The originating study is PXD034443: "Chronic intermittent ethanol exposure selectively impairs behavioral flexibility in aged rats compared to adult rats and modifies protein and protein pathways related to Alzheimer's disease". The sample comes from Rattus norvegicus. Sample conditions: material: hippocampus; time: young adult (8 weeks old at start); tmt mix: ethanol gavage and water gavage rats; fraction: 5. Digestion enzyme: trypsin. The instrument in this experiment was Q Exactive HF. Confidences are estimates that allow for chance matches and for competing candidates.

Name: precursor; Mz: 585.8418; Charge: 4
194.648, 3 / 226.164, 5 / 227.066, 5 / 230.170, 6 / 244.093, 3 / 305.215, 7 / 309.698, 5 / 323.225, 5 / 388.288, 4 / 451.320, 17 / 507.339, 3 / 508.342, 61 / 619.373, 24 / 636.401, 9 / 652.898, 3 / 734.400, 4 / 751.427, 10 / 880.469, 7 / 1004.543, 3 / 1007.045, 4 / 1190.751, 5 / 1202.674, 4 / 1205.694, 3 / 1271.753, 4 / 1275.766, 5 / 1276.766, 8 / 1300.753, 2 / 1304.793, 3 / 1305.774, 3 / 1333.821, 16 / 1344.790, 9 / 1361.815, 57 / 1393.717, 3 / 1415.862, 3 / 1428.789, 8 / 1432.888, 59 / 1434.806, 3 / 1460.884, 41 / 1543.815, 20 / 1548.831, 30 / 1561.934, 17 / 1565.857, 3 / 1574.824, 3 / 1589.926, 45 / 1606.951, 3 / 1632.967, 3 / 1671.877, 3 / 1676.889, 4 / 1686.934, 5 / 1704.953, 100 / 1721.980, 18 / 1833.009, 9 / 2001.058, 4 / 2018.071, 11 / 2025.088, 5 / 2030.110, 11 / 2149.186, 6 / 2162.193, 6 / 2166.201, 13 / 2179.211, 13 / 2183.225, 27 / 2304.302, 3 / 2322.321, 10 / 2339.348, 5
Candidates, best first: {"[TMTpro]-K[TMTpro]RPAENGVEDQGK[TMTpro]": 0.99}
Molecular formula: C82[13C]21H173N23[15N]6O31
Precursor error: +0.1 ppm
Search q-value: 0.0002
Order not shown by the fragments: K1-E5
Marked peaks: 226.164 [y1²⁺], 244.093 [int. EN], 305.215 [whole tag], 451.320 [y1], 508.342 [y2], 619.373 [y3-NH3], 636.401 [y3], 652.898 [b6²⁺], 734.400 [y4-NH3], 751.427 [y4], 880.469 [y5], 1190.751 [b5], 1304.793 [b6], 1333.821 [a7], 1344.790 [b7-NH3], 1361.815 [b7], 1432.888 [a8], 1460.884 [b8], 1561.934 [a9], 1589.926 [b9], 1686.934 [b10-H2O], 1704.953 [b10], 1833.009 [b11]